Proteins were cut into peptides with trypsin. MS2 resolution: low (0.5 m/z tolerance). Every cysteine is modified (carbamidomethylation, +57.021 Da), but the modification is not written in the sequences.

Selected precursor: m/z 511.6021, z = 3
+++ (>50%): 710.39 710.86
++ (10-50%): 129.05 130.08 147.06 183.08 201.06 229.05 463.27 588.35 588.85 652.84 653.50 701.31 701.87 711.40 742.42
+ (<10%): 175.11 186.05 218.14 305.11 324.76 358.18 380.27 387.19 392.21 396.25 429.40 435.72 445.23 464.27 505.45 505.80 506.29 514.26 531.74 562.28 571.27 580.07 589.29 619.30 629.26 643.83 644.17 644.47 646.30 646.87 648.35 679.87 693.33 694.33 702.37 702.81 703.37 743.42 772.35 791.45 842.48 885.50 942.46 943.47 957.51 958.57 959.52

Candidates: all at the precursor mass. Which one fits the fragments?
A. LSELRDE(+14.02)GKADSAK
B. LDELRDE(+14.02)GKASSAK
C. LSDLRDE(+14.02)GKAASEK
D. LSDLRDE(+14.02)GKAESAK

LDELRDE(+14.02)GKASSAK, candidate B.

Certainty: 0.90
Peak assignments: 710.39 is y13++, 652.84 is y12++, 129.05 is y1-H2O, 588.35 is y11++, 229.05 is b2, 463.27 is y5, 201.06 is a2 or y2-NH3, 147.06 is y1, 742.42 is b6, 701.31 is y13-H2O++, 392.21 is y4, 435.72 is y12+++, 643.83 is y12-H2O++, 218.14 is y2, 942.46 is b8, 743.42 is b6 isotope, 396.25 is y8++, 305.11 is y3, 531.74 is y10++, 648.35 is y7, 885.50 is b7, 464.27 is y5 isotope, 791.45 is y8, 571.27 is b10++, 943.47 is b8 isotope, 358.18 is b3, 324.76 is y7++